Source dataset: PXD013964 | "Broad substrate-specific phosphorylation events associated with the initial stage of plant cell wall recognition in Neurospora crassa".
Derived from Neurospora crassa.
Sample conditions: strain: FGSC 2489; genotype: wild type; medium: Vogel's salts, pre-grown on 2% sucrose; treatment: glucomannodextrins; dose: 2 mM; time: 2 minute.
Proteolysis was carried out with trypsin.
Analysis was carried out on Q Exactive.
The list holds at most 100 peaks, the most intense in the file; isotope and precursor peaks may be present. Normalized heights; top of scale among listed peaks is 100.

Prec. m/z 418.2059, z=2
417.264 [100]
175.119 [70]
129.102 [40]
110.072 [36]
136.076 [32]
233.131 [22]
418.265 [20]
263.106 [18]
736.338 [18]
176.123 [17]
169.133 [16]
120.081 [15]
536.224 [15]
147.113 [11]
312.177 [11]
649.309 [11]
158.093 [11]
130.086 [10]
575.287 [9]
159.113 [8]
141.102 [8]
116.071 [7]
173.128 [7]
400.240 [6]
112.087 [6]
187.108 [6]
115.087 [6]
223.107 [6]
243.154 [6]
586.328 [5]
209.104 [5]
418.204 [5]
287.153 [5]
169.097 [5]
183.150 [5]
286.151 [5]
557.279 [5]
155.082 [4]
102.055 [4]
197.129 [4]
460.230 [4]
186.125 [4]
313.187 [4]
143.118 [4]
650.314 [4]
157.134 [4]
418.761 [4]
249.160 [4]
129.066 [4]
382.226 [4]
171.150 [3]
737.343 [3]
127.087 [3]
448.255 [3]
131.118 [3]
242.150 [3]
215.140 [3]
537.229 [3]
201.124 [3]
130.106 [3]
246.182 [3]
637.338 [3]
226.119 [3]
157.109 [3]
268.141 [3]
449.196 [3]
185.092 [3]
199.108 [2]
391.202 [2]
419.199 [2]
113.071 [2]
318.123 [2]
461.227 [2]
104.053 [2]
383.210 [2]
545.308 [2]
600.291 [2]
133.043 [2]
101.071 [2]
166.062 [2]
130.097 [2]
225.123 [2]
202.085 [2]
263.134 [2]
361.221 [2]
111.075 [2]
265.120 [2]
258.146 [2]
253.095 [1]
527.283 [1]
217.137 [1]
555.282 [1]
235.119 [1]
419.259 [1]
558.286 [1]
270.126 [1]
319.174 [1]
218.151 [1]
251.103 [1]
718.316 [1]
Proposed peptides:
* VSLSNC[+57.0215]R, confident
Molecular formula: C32H58N12O12S
Calculated mass: 834.4018 Da
Error: -5.4 ppm
Protein's organism: Neurospora crassa
Measured neutral mass: 834.397 Da
Marked peaks:
  175.119 y1+
  449.196 y3+
  536.224 y4+
  649.309 y5+
  736.338 y6+
  187.108 b2+
  157.109 y1-H2O+
  158.093 y1-NH3+
  318.123 y2-NH3+
  169.097 b2-H2O+
  159.113 a2+
  112.087 imm. R-NH3
  133.043 imm. C(cam)
  176.123 y1+ 13C
  537.229 y4+ 13C
  650.314 y5+ 13C
  737.343 y6+ 13C